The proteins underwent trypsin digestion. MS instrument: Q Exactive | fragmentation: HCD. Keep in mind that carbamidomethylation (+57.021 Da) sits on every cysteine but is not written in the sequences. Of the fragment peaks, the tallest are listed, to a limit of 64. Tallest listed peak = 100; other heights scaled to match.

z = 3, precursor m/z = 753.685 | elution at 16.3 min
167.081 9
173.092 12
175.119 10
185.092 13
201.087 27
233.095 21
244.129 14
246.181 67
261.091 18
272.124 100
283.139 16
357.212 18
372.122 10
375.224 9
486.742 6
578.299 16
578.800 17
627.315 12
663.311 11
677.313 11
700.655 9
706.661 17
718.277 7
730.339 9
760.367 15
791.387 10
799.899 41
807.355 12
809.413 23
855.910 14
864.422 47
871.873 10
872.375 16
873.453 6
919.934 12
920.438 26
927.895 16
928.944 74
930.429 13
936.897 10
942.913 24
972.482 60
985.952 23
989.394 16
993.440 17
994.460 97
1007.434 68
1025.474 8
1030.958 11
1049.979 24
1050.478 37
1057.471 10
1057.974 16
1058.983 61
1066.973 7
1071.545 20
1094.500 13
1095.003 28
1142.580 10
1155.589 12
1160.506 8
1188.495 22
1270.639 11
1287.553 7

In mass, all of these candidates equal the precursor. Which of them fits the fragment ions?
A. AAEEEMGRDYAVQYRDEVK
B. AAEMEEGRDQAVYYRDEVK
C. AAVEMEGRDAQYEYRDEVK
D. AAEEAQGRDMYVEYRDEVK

Final answer: B, AAEMEEGRDQAVYYRDEVK. Number of matched b and y ions: 14 for A, 22 for B, 8 for C and 10 for D.

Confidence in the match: 0.99
What each peak is:
mz,ion
272.124,b(3)
994.460,y(16)^2
928.944,y(15)^2
1007.434,b(17)^2
246.181,y(2)
1058.983,y(17)^2
972.482,y(7)
864.422,y(14)^2
799.899,y(13)^2
1050.478,y(17)-17^2
1095.003,y(18)^2 iso1
201.087,int(AE)
920.438,y(15)-17^2
942.913,b(16)^2
1049.979,y(17)-18^2
985.952,y(16)-17^2
809.413,y(6)
1188.495,b(11)
233.095,int(EM-28)
1071.545,y(8)
261.091,int(EM)
357.212,y(3)-18
989.394,b(9)
855.910,y(14)-17^2
244.129,a(3)
1094.500,y(18)^2
919.934,y(15)-18^2
173.092,int(AE-28)
627.315,y(10)-17^2
807.355,b(14)^2
1270.639,y(10)
663.311,y(16)^3
791.387,y(13)-17^2
1142.580,y(9)
375.224,y(3)
1160.506,a(11)
1287.553,b(12)
718.277,b(7)
486.742,y(7)^2